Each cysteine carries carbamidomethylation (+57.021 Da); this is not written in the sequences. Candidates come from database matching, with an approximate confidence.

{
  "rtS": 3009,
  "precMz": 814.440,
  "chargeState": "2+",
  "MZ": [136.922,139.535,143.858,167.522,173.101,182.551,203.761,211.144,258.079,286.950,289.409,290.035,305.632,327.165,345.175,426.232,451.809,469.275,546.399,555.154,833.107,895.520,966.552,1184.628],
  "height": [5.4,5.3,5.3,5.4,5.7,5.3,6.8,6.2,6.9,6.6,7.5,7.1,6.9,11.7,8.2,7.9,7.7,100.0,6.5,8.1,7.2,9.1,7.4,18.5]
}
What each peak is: {"y4": 469.28, "y8": 895.52, "y9 +A": 966.55, "y11 +SM": 1184.63, "b4": 345.18, "b4-H2O": 327.17, "b5-H2O": 426.23}
Match: SGVTVSMADVLVPPQK
Match confidence: 90%
Also possible: n/a
Formula: C71H122N18O23S; Cleavages seen: 5 of 15; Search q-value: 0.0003; Residues the ladder does not order: S1-T4, S6-M7, D9-V12, P13-K16

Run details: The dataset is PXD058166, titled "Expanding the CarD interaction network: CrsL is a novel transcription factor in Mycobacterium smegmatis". Origin (species): Mycolicibacterium smegmatis. Conditions of this sample: material: cells; genotype: ApeB-FLAG; treatment: anhydrotetracycline induction; dose: 10 ng/mL anhydrotetracycline; time: exponential phase (6 h); medium: Middlebrook 7H9 with 0.2% glycerol and 0.05% Tween 80; extract: anti-FLAG immunoprecipitation eluate. The proteins had been digested by trypsin. The mass spectrometer used was Orbitrap Fusion Lumos, with HCD as the fragmentation method.